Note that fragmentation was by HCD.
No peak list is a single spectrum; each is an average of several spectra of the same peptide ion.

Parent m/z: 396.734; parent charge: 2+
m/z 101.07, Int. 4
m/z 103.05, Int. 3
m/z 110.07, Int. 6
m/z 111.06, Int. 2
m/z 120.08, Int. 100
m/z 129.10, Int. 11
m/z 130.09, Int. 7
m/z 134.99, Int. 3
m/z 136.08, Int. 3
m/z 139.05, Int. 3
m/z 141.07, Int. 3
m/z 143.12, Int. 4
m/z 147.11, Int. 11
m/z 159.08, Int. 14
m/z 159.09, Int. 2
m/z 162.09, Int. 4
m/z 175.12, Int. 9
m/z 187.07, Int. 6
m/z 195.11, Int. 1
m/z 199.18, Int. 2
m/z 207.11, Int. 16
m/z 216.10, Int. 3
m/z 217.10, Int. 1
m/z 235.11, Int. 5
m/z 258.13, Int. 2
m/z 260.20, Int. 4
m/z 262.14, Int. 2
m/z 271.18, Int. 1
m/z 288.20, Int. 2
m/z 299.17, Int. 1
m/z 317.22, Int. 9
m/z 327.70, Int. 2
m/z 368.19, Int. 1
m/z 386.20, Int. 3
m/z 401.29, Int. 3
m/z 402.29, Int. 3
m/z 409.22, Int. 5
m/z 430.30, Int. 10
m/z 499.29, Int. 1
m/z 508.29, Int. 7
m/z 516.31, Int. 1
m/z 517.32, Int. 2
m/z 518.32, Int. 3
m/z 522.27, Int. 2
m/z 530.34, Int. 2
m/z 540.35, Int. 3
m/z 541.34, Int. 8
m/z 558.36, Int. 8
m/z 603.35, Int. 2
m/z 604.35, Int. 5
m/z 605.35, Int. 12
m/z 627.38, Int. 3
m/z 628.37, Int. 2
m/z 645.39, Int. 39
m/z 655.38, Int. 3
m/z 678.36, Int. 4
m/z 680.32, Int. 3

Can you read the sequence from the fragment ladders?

Charge 2+ and m/z 396.734 put the neutral mass of the precursor at 791.453 Da.

From the C-terminus, the y series, with water plus one proton (19.018) as its origin:
y1 147.11: +128.09 = K
y2 260.20: +113.09 = L/I
y3 317.22: +57.02 = G
y4 430.30: +113.08 = L/I
y5 558.36: +128.06 = Q
y6 645.39: +87.03 = S
Final y -> MH+: 147.07 = F

Answer: the peptide is FSQLGLK, with calculated mass 791.454 Da. The steps do not tell L from I, so the letters chosen there are not shown by the ladders.

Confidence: 99%
Peak annotations: 101.07 imm. Q, 120.08 imm. F, 129.10 y_1-H2O, 130.09 y_1-NH3, 147.11 y_1, 207.11 a_2, 216.10 SQ internal, 217.10 b_2-H2O, 235.11 b_2, 260.20 y_2, 299.17 QLG internal, 317.22 y_3, 386.20 SQLG internal, 430.30 y_4, 541.34 y_5-NH3, 558.36 y_5, 627.38 y_6-H2O, 645.39 y_6